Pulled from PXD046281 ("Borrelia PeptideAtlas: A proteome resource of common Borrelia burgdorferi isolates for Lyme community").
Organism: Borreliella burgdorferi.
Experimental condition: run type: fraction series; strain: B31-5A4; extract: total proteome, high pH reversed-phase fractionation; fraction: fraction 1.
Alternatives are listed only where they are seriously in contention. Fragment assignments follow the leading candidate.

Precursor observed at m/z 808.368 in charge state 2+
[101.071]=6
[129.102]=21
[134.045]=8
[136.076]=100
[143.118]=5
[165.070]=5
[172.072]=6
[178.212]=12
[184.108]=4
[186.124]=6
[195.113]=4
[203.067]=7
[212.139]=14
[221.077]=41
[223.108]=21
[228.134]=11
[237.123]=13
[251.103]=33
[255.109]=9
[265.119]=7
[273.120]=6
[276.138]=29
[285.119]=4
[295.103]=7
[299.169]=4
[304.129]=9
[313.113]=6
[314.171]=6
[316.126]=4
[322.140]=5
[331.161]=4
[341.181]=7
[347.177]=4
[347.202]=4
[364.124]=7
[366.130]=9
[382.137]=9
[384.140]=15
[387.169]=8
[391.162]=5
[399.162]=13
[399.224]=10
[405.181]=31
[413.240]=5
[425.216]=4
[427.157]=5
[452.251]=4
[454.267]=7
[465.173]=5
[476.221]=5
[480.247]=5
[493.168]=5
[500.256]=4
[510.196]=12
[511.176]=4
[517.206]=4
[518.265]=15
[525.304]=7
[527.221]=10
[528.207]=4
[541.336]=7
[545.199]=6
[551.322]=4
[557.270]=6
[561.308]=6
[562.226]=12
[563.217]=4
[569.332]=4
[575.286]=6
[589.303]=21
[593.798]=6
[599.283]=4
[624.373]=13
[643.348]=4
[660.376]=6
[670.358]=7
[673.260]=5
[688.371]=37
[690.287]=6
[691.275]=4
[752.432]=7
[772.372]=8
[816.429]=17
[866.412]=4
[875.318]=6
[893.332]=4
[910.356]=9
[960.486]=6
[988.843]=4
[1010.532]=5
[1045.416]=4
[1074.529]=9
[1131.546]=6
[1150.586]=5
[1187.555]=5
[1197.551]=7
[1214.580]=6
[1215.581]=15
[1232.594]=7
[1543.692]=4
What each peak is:
134.045 y(1)+ +D
221.077 y(2)+ +S
384.140 y(3)+ +Y
276.138 b(2)+ +M[Oxidation]K
405.181 b(3)+ +E
518.265 b(4)+ +L
589.303 b(5)+ +A
688.371 b(6)+ +V
816.429 b(7)+ +Q
960.486 b(9)+ +SG
1074.529 b(10)+ +N
1131.546 b(11)+ +G
1232.594 b(12)+ +T
203.067 y(2)-H2O+
366.130 y(3)-H2O+
910.356 y(9)-H2O+
212.139 b(2)-CH4SO+
341.181 b(3)-CH4SO+
387.169 b(3)-H2O+
454.267 b(4)-CH4SO+
500.256 b(4)-H2O+
525.304 b(5)-CH4SO+
624.373 b(6)-CH4SO+
670.358 b(6)-H2O+
752.432 b(7)-CH4SO+
1010.532 b(10)-CH4SO+
557.270 b(11)-H2O++
1214.580 b(12)-H2O+
561.308 a(5)+
660.376 a(6)+
172.072 int GN
223.108 int YS-CO
228.134 int VQ
237.123 int TY-CO
251.103 int YS
255.109 int QSG-H2O
265.119 int TY
273.120 int QSG
299.169 int AVQ
304.129 int GTY-H2O
314.171 int ELA
316.126 int SGNG
322.140 int GTY
413.240 int ELAV
101.071 imm. Q
136.076 imm. Y
Possible peptides: {"M[Oxidation]KELAVQSGNGTYSD": "99%"}
Explained intensity: 64%
Cleavages seen: 12 of 14
Residues the ladder does not order: M1-K2, S8-G9